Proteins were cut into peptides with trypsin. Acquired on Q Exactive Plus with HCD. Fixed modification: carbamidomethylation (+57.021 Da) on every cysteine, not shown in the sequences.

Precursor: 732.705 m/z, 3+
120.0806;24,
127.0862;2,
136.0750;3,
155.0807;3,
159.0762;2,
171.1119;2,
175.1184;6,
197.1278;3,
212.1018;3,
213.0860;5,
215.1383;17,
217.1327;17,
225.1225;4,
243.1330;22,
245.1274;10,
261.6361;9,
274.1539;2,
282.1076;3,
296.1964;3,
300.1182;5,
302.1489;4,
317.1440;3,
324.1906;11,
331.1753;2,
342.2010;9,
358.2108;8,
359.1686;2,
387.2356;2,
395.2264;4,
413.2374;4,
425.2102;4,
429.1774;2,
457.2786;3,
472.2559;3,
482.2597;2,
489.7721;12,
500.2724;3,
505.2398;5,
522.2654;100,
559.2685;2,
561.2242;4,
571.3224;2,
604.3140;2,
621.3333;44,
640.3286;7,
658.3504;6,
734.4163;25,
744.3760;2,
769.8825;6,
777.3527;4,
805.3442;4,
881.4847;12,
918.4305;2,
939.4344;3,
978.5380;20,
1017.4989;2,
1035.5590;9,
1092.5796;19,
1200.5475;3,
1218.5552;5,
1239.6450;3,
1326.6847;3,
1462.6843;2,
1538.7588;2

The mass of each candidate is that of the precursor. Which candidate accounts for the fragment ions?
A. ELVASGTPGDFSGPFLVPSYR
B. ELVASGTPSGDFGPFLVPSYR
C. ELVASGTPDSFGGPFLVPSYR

ELVASGTPDSFGGPFLVPSYR, listed as C. Count the b and y ions that match: 19 for A, 19 for B and 21 for C.

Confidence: confident, 99%
Fragment assignments: 175.12 (y1); 425.21 (y3); 522.27 (y4); 261.64 (y4^2); 621.33 (y5); 734.42 (y6); 881.48 (y7); 978.54 (y8); 489.77 (y8^2); 1035.56 (y9); 1092.58 (y10); 1239.65 (y11); 1326.68 (y12); 1538.76 (y14); 769.88 (y14^2); 243.13 (b2); 342.20 (b3); 413.24 (b4); 500.27 (b5); 1218.56 (b13); 1462.68 (b15); 505.24 (y4-17); 225.12 (b2-18); 324.19 (b3-18); 395.23 (b4-18); 482.26 (b5-18); 640.33 (b7-18); 939.43 (b10-18); 1200.55 (b13-18); 215.14 (a2); 127.09 (int GP-28); 155.08 (int GP); 159.08 (int AS); 171.11 (int VA); 197.13 (int VP); 212.10 (int GGP); 213.09 (int PD); 217.13 (int PF-28); 245.13 (int PF); 282.11 (int PDS-18); 300.12 (int PDS); 302.15 (int GPF); 317.14 (int ASGT); 358.21 (int PFL); 359.17 (int FGGP); 457.28 (int PFLV); 561.22 (int PDSFGG); 120.08 (imm F); 136.08 (imm Y)